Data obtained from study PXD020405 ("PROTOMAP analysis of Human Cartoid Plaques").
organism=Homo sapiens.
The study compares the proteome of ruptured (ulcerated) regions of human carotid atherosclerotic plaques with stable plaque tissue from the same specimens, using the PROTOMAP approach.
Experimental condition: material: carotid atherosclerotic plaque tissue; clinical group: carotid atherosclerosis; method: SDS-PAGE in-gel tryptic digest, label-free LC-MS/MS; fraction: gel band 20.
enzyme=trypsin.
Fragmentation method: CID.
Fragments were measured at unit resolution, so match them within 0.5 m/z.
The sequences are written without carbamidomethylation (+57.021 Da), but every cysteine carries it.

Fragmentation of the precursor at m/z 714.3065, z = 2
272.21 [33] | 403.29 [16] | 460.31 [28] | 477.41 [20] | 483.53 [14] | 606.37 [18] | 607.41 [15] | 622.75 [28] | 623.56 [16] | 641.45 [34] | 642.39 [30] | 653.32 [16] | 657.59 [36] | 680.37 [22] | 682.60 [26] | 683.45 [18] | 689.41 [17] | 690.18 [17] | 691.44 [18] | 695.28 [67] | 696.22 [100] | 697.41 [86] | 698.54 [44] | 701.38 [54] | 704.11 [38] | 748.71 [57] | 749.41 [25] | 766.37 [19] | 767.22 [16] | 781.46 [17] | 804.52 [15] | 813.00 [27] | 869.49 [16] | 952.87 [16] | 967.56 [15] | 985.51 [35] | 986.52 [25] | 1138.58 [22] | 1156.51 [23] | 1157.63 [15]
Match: [+27.9949]-GASQAGM[+15.9949]TGYGMPR 0.65 / GAS[+27.9949]QAGM[+15.9949]TGYGMPR 0.15
Precursor neutral mass: 1426.598 Da
Fragment annotation for the leading candidate:
272.21 [33] [y2] | 403.29 [16] [y3] | 460.31 [28] [y4] | 477.41 [20] [unknown] | 483.53 [14] [unknown] | 606.37 [18] [y5-NH3] | 607.41 [15] [unknown] | 622.75 [28] [unknown] | 623.56 [16] [unknown] | 641.45 [34] [unknown] | 642.39 [30] [unknown] | 653.32 [16] [unknown] | 657.59 [36] [unknown] | 680.37 [22] [y6] | 682.60 [26] [unknown] | 683.45 [18] [unknown] | 689.41 [17] [unknown] | 690.18 [17] [unknown] | 691.44 [18] [unknown] | 695.28 [67] [unknown] | 696.22 [100] [unknown] | 697.41 [86] [unknown] | 698.54 [44] [unknown] | 701.38 [54] [unknown] | 704.11 [38] [unknown] | 748.71 [57] [unknown] | 749.41 [25] [unknown] | 766.37 [19] [unknown] | 767.22 [16] [unknown] | 781.46 [17] [y7] | 804.52 [15] [unknown] | 813.00 [27] [unknown] | 869.49 [16] [unknown] | 952.87 [16] [unknown] | 967.56 [15] [y9-H2O] | 985.51 [35] [y9] | 986.52 [25] [y9 iso1] | 1138.58 [22] [b12-H2O] | 1156.51 [23] [b12] | 1157.63 [15] [b12 iso1]